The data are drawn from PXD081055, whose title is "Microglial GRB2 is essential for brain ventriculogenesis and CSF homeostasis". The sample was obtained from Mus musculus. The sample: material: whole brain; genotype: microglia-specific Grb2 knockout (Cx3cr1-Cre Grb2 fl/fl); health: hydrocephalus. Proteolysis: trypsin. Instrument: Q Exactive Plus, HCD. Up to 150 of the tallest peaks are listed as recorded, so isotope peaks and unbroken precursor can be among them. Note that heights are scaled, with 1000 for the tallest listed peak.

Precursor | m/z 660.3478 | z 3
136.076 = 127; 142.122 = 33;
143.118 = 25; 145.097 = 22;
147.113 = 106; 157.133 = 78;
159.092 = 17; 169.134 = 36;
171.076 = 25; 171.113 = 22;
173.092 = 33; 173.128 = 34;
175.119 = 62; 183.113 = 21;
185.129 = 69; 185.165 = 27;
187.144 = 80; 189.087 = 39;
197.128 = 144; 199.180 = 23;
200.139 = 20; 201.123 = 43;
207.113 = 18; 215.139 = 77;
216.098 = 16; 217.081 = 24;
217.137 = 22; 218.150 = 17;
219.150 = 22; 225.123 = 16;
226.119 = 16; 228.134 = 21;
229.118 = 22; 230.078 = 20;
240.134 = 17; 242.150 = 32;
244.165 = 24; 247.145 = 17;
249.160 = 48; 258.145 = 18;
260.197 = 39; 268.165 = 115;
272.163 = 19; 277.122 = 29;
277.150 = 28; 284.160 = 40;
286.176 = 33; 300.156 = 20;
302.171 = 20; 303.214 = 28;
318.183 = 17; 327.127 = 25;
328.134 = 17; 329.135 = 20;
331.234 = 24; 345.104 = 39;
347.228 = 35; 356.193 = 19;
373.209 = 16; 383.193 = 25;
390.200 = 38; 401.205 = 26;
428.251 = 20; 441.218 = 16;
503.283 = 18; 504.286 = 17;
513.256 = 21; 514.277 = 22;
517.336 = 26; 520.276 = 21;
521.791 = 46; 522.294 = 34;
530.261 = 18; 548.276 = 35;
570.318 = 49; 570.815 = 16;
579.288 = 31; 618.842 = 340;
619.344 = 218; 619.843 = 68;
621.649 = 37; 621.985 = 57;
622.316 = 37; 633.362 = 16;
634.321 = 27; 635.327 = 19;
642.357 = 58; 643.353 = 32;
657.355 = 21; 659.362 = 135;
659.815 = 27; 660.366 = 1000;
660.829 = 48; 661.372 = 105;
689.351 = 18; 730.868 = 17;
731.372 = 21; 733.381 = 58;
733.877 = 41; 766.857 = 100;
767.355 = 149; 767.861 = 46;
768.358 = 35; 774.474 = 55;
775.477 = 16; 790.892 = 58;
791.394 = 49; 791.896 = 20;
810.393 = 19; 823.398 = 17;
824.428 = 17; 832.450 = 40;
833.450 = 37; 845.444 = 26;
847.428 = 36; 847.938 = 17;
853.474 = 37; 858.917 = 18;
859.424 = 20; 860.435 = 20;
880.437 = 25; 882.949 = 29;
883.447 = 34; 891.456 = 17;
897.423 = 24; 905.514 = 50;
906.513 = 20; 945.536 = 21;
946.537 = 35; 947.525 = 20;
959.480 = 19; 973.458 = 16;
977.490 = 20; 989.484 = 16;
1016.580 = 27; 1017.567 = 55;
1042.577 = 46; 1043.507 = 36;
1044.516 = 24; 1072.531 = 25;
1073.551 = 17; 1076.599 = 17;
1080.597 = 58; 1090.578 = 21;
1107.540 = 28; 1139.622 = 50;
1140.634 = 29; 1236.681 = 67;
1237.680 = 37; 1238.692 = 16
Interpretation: ITALDGGDPPHMGTVGLSIK, 99%
Elemental formula: C86H143N23O28S
Calculated mass: 1978.0194 Da
Precursor error: +1.1 ppm
Bond coverage: 13 of 19
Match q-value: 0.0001
Taxon: Mus musculus
Order not fixed by the main ion series: I1-T2, G6-D8, G13-V15, G16-L17
Ion assignments:
m/z 147.11: y1
m/z 187.14: a2
m/z 197.13: b2-H2O
m/z 215.14: b2
m/z 230.08: int(DGG)
m/z 240.13: int(GTV-H2O)
m/z 258.15: int(GTV)
m/z 260.20: y2
m/z 268.17: b3-H2O
m/z 286.18: b3
m/z 300.16: int(ALD)
m/z 345.10: int(DGGD)
m/z 347.23: y3
m/z 401.21: int(TALD)
m/z 517.34: y5
m/z 521.79: y10++
m/z 522.29: y10++ 13C
m/z 570.32: y11++
m/z 570.82: y11++ 13C
m/z 618.84: y12++
m/z 619.34: y12++ 13C
m/z 619.84: y12++ 13C2
m/z 733.38: y15++
m/z 733.88: y15++ 13C
m/z 774.47: y8
m/z 775.48: y8 13C
m/z 790.89: y16++
m/z 791.39: y16++ 13C
m/z 791.90: y16++ 13C2
m/z 847.43: y17++
m/z 847.94: y17++ 13C
m/z 882.95: y18++
m/z 883.45: y18++ 13C
m/z 905.51: y9
m/z 906.51: y9 13C
m/z 1042.58: y10
m/z 1139.62: y11
m/z 1140.63: y11 13C
m/z 1236.68: y12
m/z 1237.68: y12 13C
m/z 1238.69: y12 13C2